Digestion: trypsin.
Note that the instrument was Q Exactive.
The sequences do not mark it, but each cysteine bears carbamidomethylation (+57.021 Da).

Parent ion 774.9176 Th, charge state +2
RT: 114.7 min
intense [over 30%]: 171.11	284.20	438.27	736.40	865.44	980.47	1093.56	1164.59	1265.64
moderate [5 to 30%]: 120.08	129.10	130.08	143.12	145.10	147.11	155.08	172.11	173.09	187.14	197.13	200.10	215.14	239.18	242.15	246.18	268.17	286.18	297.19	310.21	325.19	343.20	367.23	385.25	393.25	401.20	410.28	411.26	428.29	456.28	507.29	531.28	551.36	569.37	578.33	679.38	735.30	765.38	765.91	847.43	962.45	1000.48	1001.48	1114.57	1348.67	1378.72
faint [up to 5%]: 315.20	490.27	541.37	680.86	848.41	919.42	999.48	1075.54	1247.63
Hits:
1. GLLTALDEGTANFVK (confidence 0.99)
Theoretical neutral mass: 1547.8195 Da
Mass error: +0.7 ppm
Matched intensity: 81%
Neutral mass: 1547.821 Da
Order not shown by the fragments: G1-L2
Fragment assignments: 120.08 = Imm-F; 129.10 = y1-H2O; 130.08 = y1-NH3; 143.12 = a2; 147.11 = y1; 155.08 = int. TA-H2O; 171.11 = b2; 173.09 = int. TA; 187.14 = int. LT-CO; 197.13 = int. LT-H2O; 215.14 = int. LT; 246.18 = y2; 268.17 = int. LTA-H2O; 284.20 = b3; 286.18 = int. LTA; 367.23 = b4-H2O; 385.25 = b4; 393.25 = y3; 401.20 = int. TALD; 428.29 = a5; 438.27 = b5-H2O; 456.28 = b5; 490.27 = y4-NH3; 507.29 = y4; 541.37 = a6; 551.36 = b6-H2O; 569.37 = b6; 578.33 = y5; 679.38 = y6; 680.86 = y13-H2O(2+); 736.40 = y7; 847.43 = y8-H2O; 848.41 = y8-NH3; 865.44 = y8; 962.45 = y9-H2O; 980.47 = y9; 1075.54 = y10-H2O; 1093.56 = y10; 1164.59 = y11; 1247.63 = y12-H2O; 1265.64 = y12; 1378.72 = y13